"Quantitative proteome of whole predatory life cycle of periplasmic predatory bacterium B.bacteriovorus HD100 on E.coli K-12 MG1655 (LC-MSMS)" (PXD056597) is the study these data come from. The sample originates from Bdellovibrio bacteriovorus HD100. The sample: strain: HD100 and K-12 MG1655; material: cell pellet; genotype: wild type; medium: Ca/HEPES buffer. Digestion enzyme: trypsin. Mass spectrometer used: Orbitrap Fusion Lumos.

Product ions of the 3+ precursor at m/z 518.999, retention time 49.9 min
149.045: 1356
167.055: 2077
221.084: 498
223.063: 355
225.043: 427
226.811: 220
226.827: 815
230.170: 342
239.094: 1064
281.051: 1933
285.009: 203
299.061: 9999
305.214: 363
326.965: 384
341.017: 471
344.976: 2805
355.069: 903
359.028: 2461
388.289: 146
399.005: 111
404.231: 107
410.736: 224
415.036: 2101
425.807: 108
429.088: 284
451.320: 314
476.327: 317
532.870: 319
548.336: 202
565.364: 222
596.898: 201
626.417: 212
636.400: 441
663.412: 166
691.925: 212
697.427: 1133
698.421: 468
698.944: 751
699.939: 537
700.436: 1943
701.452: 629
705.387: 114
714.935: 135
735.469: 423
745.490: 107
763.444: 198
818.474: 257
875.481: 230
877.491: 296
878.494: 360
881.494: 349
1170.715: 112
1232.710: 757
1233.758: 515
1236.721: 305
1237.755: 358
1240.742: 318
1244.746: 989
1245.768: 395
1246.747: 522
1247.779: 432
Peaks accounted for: 705.387 y6, 818.474 y7, 425.807 b2 2+, 476.327 b3 2+, 532.870 b4 2+, 596.898 b5 2+, 305.214 intact tag
Putative IDs:
#1 (+304.21)-K(+304.21)LTLQTSR (prob. 90%)
Share of listed intensity explained: 4%
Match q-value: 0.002
Organism: Bdellovibrio bacteriovorus
Precursor neutral mass: 1553.975 Da
Order not fixed by the main ion series: T6-R8